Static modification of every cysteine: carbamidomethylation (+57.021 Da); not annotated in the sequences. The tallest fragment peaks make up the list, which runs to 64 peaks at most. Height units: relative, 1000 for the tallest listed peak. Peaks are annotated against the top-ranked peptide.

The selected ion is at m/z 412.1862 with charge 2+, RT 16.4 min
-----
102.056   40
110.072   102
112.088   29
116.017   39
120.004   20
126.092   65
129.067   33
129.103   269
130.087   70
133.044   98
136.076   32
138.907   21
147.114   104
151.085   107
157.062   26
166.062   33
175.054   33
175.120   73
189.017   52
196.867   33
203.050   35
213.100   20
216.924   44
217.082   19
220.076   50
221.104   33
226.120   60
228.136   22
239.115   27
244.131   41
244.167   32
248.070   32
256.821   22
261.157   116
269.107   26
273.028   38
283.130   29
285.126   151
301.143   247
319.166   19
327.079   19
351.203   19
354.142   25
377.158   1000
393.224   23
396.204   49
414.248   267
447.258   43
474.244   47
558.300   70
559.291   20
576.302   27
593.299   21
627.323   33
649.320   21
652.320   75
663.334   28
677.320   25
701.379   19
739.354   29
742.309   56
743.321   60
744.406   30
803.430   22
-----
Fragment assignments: 102.056 [Imm-E], 129.103 [y1-H2O], 130.087 [y1-NH3], 133.044 [a1], 147.114 [y1], 220.076 [a2], 244.131 [y2-NH3], 248.070 [b2], 261.157 [y2], 447.258 [y4], 576.302 [y5], 663.334 [y6]
First choice: CSESVNK
Match confidence: 90%
Other candidates: nothing close
Elemental formula: C31H54N10O14S | Theoretical neutral mass: 822.3542 Da | Cleavages seen: 5 of 6 | Residues the ladder does not order: S4-V5

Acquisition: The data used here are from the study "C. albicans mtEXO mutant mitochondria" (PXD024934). Taxonomy: Candida albicans. Conditions of this sample: material: isolated mitochondria; extract: FASP trypsin digest. Cleavage enzyme: trypsin. Instrument = LTQ Orbitrap Elite; fragmentation = HCD.